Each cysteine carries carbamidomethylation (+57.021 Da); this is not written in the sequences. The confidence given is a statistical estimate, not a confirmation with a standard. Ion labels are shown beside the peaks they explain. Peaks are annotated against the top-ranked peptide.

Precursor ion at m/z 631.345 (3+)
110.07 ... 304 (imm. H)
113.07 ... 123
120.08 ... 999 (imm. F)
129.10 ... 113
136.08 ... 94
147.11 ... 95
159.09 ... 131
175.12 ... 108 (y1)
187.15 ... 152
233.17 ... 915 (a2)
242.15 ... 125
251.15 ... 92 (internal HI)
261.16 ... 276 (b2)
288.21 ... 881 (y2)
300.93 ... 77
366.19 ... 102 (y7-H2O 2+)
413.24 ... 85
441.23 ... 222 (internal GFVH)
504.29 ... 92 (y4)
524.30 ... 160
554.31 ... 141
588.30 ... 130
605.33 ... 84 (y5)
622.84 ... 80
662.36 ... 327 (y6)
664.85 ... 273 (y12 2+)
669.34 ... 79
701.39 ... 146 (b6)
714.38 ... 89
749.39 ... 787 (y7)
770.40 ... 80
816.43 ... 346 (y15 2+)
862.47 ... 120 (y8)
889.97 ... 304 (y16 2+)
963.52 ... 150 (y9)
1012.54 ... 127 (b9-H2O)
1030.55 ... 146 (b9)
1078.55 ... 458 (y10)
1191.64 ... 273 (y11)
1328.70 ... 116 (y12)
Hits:
  IFGFVHIDTISGTTDLR	99%
Molecular formula: C86H134N22O26; Calculated monoisotopic mass: 1890.9840 Da; Share of listed intensity explained: 81%; Bond coverage: 13 of 16; Residues the ladder does not order: G3-V5, T14-D15

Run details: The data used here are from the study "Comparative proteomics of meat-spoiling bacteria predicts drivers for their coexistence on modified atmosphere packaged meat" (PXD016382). Conditions of this sample: material: bacterial cells; medium: meat simulation medium; time: exponential growth phase. The proteins underwent trypsin digestion. Note that the data were acquired on Q Exactive HF-X with HCD fragmentation.